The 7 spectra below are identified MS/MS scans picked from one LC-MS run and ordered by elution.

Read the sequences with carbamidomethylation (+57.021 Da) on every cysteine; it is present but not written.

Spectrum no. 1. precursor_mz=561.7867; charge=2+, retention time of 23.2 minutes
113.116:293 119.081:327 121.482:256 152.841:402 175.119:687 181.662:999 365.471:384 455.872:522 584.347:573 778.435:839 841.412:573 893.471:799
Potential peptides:
- TQDGHVNPVR, 90%
Peak annotations:
113.116 293 n/a
119.081 327 n/a
121.482 256 n/a
152.841 402 n/a
175.119 687 y(1)
181.662 999 n/a
365.471 384 n/a
455.872 522 n/a
584.347 573 y(5)
778.435 839 y(7)
841.412 573 n/a
893.471 799 y(8)

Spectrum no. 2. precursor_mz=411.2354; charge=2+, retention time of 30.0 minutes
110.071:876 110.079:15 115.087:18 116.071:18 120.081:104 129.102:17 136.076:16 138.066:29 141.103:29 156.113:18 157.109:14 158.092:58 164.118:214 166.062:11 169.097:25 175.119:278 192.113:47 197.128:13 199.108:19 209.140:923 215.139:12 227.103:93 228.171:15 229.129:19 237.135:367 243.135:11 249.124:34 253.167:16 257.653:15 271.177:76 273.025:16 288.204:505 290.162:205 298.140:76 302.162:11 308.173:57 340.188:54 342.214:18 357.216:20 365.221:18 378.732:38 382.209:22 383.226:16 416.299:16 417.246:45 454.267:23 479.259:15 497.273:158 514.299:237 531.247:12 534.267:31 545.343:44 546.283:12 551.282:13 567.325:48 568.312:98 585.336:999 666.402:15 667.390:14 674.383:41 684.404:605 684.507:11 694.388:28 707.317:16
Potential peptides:
- HVAPELR, 99%
Peak annotations:
110.071 876 immonium H
110.079 15 n/a
115.087 18 n/a
116.071 18 n/a
120.081 104 n/a
129.102 17 n/a
136.076 16 n/a
138.066 29 n/a
141.103 29 internal-AP-CO
156.113 18 n/a
157.109 14 y(1)-H2O
158.092 58 y(1)-NH3
164.118 214 n/a
166.062 11 n/a
169.097 25 internal-AP
175.119 278 y(1)
192.113 47 n/a
197.128 13 n/a
199.108 19 internal-PE-CO
209.140 923 a(2)
215.139 12 internal-EL-CO
227.103 93 internal-PE
228.171 15 n/a
229.129 19 n/a
237.135 367 b(2)
243.135 11 internal-EL
249.124 34 n/a
253.167 16 n/a
257.653 15 y(4)^2
271.177 76 y(2)-NH3
273.025 16 n/a
288.204 505 y(2)
290.162 205 b(3)-H2O
298.140 76 internal-APE
302.162 11 n/a
308.173 57 b(3)
340.188 54 internal-PEL
342.214 18 n/a
357.216 20 n/a
365.221 18 n/a
378.732 38 n/a
382.209 22 n/a
383.226 16 n/a
416.299 16 n/a
417.246 45 y(3)
454.267 23 n/a
479.259 15 n/a
497.273 158 y(4)-NH3
514.299 237 y(4)
531.247 12 n/a
534.267 31 b(5)
545.343 44 n/a
546.283 12 n/a
551.282 13 n/a
567.325 48 y(5)-H2O
568.312 98 y(5)-NH3
585.336 999 y(5)
666.402 15 n/a
667.390 14 n/a
674.383 41 n/a
684.404 605 y(6)
684.507 11 n/a
694.388 28 n/a
707.317 16 n/a

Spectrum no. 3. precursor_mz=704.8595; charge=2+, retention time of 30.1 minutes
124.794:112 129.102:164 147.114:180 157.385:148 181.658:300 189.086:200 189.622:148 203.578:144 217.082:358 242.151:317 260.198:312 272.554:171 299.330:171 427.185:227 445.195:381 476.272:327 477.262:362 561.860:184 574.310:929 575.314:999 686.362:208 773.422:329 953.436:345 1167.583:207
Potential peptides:
- IQTISASM(+15.99)DGNKK, 90%
Peak annotations:
124.794 112 n/a
129.102 164 y(1)-H2O
147.114 180 y(1)
157.385 148 n/a
181.658 300 n/a
189.086 200 n/a
189.622 148 n/a
203.578 144 n/a
217.082 358 n/a
242.151 317 b(2)
260.198 312 n/a
272.554 171 n/a
299.330 171 n/a
427.185 227 n/a
445.195 381 n/a
476.272 327 n/a
477.262 362 n/a
561.860 184 n/a
574.310 929 n/a
575.314 999 n/a
686.362 208 n/a
773.422 329 n/a
953.436 345 y(9)
1167.583 207 y(11)

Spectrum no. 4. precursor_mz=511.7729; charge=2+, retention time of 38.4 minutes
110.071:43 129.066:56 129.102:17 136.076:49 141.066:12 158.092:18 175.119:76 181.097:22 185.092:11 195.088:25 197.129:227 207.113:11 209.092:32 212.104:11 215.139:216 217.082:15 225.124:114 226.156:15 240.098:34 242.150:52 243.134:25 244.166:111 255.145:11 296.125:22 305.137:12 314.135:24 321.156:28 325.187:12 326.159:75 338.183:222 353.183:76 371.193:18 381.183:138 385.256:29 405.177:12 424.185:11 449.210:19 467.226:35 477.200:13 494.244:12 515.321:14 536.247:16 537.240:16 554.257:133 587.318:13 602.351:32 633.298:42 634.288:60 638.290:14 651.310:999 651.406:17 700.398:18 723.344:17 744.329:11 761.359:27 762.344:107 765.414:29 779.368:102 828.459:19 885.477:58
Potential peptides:
- HGQISDLPR, 90%
Peak annotations:
110.071 43 immonium H
129.066 56 n/a
129.102 17 n/a
136.076 49 n/a
141.066 12 n/a
158.092 18 y(1)-NH3
175.119 76 y(1)
181.097 22 n/a
185.092 11 n/a
195.088 25 b(2)
197.129 227 n/a
207.113 11 n/a
209.092 32 n/a
212.104 11 n/a
215.139 216 n/a
217.082 15 n/a
225.124 114 n/a
226.156 15 n/a
240.098 34 n/a
242.150 52 n/a
243.134 25 n/a
244.166 111 n/a
255.145 11 y(2)-NH3
296.125 22 n/a
305.137 12 b(3)-H2O
314.135 24 n/a
321.156 28 n/a
325.187 12 n/a
326.159 75 n/a
338.183 222 n/a
353.183 76 n/a
371.193 18 n/a
381.183 138 n/a
385.256 29 y(3)
405.177 12 n/a
424.185 11 n/a
449.210 19 n/a
467.226 35 n/a
477.200 13 n/a
494.244 12 n/a
515.321 14 n/a
536.247 16 n/a
537.240 16 n/a
554.257 133 n/a
587.318 13 y(5)
602.351 32 n/a
633.298 42 n/a
634.288 60 n/a
638.290 14 b(6)
651.310 999 n/a
651.406 17 n/a
700.398 18 y(6)
723.344 17 n/a
744.329 11 n/a
761.359 27 n/a
762.344 107 n/a
765.414 29 n/a
779.368 102 n/a
828.459 19 y(7)
885.477 58 y(8)

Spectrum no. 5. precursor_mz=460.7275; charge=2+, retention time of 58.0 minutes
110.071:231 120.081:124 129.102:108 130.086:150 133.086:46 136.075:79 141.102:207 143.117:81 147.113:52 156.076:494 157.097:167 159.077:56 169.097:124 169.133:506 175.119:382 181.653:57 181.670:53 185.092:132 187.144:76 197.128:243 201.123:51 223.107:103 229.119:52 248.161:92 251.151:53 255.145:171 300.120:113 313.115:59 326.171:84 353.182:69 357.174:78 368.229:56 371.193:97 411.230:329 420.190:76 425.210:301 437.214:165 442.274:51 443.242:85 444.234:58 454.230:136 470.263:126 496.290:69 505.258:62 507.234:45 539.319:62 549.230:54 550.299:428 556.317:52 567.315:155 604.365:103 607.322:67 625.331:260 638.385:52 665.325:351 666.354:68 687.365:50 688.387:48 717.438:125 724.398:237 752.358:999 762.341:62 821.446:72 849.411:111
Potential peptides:
- APSDIFDR, 99%
Peak annotations:
110.071 231 n/a
120.081 124 immonium F
129.102 108 n/a
130.086 150 n/a
133.086 46 n/a
136.075 79 n/a
141.102 207 a(2)
143.117 81 n/a
147.113 52 n/a
156.076 494 n/a
157.097 167 n/a
159.077 56 n/a
169.097 124 b(2)
169.133 506 n/a
175.119 382 y(1)
181.653 57 n/a
181.670 53 n/a
185.092 132 n/a
187.144 76 n/a
197.128 243 n/a
201.123 51 n/a
223.107 103 n/a
229.119 52 n/a
248.161 92 n/a
251.151 53 n/a
255.145 171 n/a
300.120 113 internal-PSD
313.115 59 n/a
326.171 84 n/a
353.182 69 n/a
357.174 78 n/a
368.229 56 n/a
371.193 97 n/a
411.230 329 n/a
420.190 76 y(3)-NH3
425.210 301 y(7)^2
437.214 165 y(3)
442.274 51 n/a
443.242 85 n/a
444.234 58 n/a
454.230 136 n/a
470.263 126 n/a
496.290 69 n/a
505.258 62 n/a
507.234 45 n/a
539.319 62 n/a
549.230 54 n/a
550.299 428 y(4)
556.317 52 n/a
567.315 155 n/a
604.365 103 n/a
607.322 67 n/a
625.331 260 n/a
638.385 52 n/a
665.325 351 y(5)
666.354 68 n/a
687.365 50 n/a
688.387 48 n/a
717.438 125 n/a
724.398 237 n/a
752.358 999 y(6)
762.341 62 n/a
821.446 72 n/a
849.411 111 y(7)

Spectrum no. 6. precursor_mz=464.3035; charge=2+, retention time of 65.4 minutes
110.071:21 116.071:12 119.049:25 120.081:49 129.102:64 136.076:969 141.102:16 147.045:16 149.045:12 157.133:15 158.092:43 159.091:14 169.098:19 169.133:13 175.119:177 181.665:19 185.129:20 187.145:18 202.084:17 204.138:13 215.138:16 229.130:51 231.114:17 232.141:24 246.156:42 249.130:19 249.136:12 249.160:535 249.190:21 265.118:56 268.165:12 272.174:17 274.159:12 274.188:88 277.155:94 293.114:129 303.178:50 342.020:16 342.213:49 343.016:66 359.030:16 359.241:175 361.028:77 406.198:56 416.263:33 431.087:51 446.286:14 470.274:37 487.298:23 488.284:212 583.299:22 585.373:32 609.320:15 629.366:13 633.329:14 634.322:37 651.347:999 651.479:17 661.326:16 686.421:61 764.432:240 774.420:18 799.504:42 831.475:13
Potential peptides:
- KLALIDVR, 90%
Peak annotations:
110.071 21 n/a
116.071 12 n/a
119.049 25 n/a
120.081 49 n/a
129.102 64 n/a
136.076 969 n/a
141.102 16 n/a
147.045 16 n/a
149.045 12 n/a
157.133 15 n/a
158.092 43 y(1)-NH3
159.091 14 n/a
169.098 19 n/a
169.133 13 n/a
175.119 177 y(1)
181.665 19 n/a
185.129 20 n/a
187.145 18 n/a
202.084 17 n/a
204.138 13 n/a
215.138 16 n/a
229.130 51 n/a
231.114 17 n/a
232.141 24 n/a
246.156 42 n/a
249.130 19 n/a
249.136 12 n/a
249.160 535 n/a
249.190 21 n/a
265.118 56 n/a
268.165 12 n/a
272.174 17 n/a
274.159 12 n/a
274.188 88 y(2)
277.155 94 n/a
293.114 129 n/a
303.178 50 n/a
342.020 16 n/a
342.213 49 n/a
343.016 66 n/a
359.030 16 n/a
359.241 175 n/a
361.028 77 n/a
406.198 56 n/a
416.263 33 n/a
431.087 51 n/a
446.286 14 n/a
470.274 37 n/a
487.298 23 n/a
488.284 212 n/a
583.299 22 n/a
585.373 32 n/a
609.320 15 n/a
629.366 13 n/a
633.329 14 n/a
634.322 37 n/a
651.347 999 n/a
651.479 17 n/a
661.326 16 n/a
686.421 61 y(6)
764.432 240 n/a
774.420 18 n/a
799.504 42 y(7)
831.475 13 n/a
Likely co-fragmented peptide: YLYEIAR, charge 2, m/z 464.25; its peaks: 246.156: y(2); 277.155: b(2); 359.241: y(3); 488.284: y(4); 651.347: y(5); 764.432: y(6)

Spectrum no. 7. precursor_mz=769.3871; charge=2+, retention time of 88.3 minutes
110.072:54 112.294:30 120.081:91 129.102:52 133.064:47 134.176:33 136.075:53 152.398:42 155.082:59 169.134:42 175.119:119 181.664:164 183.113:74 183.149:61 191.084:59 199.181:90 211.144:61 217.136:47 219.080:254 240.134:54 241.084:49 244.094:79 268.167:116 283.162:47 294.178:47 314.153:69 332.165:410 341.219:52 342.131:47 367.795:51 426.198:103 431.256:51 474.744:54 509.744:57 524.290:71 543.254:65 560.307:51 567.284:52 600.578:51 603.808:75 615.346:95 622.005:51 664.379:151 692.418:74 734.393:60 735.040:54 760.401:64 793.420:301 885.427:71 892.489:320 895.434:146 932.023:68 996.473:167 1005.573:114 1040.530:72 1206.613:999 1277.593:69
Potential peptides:
- M(+15.99)ALPLTGYLNSEGR, 90%
Peak annotations:
110.072 54 n/a
112.294 30 n/a
120.081 91 n/a
129.102 52 n/a
133.064 47 n/a
134.176 33 n/a
136.075 53 immonium Y
152.398 42 n/a
155.082 59 b(2)-CH4SO
169.134 42 n/a
175.119 119 y(1)
181.664 164 n/a
183.113 74 n/a
183.149 61 internal-LP-CO
191.084 59 a(2)
199.181 90 n/a
211.144 61 internal-LP
217.136 47 n/a
219.080 254 b(2)
240.134 54 n/a
241.084 49 n/a
244.094 79 n/a
268.167 116 b(3)-CH4SO
283.162 47 n/a
294.178 47 n/a
314.153 69 b(3)-H2O
332.165 410 b(3)
341.219 52 n/a
342.131 47 n/a
367.795 51 n/a
426.198 103 n/a
431.256 51 n/a
474.744 54 n/a
509.744 57 n/a
524.290 71 b(5)-H2O
543.254 65 n/a
560.307 51 n/a
567.284 52 n/a
600.578 51 n/a
603.808 75 y(11)^2
615.346 95 n/a
622.005 51 n/a
664.379 151 n/a
692.418 74 n/a
734.393 60 n/a
735.040 54 n/a
760.401 64 n/a
793.420 301 n/a
885.427 71 n/a
892.489 320 n/a
895.434 146 y(8)
932.023 68 n/a
996.473 167 y(9)
1005.573 114 n/a
1040.530 72 n/a
1206.613 999 y(11)
1277.593 69 n/a

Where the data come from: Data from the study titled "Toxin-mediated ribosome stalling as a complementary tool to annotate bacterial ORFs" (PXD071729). The sample was sourced from Mycobacterium tuberculosis H37Rv. The study uses induction of the ribosome-stalling toxin VapC4 in Mycobacterium tuberculosis to find newly synthesized proteins and help annotate open reading frames. A vapC4 expression plasmid was induced (or not) with anhydrotetracycline in a parental strain and a vapBC4 deletion strain, and nascent proteins were labelled and enriched. Proteins were cut into peptides with trypsin. Data acquired on Orbitrap Eclipse.